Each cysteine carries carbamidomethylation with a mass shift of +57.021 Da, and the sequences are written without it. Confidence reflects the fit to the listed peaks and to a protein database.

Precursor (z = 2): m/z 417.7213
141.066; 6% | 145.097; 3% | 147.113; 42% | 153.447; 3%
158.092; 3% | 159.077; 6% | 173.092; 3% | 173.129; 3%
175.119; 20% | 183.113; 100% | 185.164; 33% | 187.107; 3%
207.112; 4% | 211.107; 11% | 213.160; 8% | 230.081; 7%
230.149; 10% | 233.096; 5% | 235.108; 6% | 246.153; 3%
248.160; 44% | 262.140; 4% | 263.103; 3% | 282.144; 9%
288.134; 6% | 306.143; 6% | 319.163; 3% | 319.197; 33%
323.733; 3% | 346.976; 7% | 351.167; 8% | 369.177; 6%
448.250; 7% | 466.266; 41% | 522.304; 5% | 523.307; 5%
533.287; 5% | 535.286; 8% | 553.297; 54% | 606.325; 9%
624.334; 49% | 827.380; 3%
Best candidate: [-17.0265]-QVASFATK, 99%
Molecular formula: C38H59N9O12 | Precursor mass error: -0.3 ppm | Bond coverage: 6 of 7 | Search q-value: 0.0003 | Source protein: WD repeat-containing protein 46 (wdr-46, Q19873) | Taxon: Caenorhabditis elegans | Measured neutral mass: 833.428 Da
What each peak is: AS-H2O internal 141.066, AT-CO internal 145.097, y1 147.113, AS internal 159.077, AT internal 173.092, a2 183.113, SF-CO internal 207.112, b2 211.107, y2-H2O 230.149, SF internal 235.108, y2 248.160, b3 282.144, ASF-H2O internal 288.134, ASF internal 306.143, y3 319.197, b4-H2O 351.167, b4 369.177, y4-H2O 448.250, y4 466.266, y5-H2O 535.286, y5 553.297, y6-H2O 606.325, y6 624.334

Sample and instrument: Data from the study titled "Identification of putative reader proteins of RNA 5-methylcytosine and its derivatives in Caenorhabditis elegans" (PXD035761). Taxonomy: Caenorhabditis elegans. Enzyme: trypsin. The instrument in this experiment was Q Exactive. Fragment peaks have been charge-reduced to 1+ wherever their charge could be determined.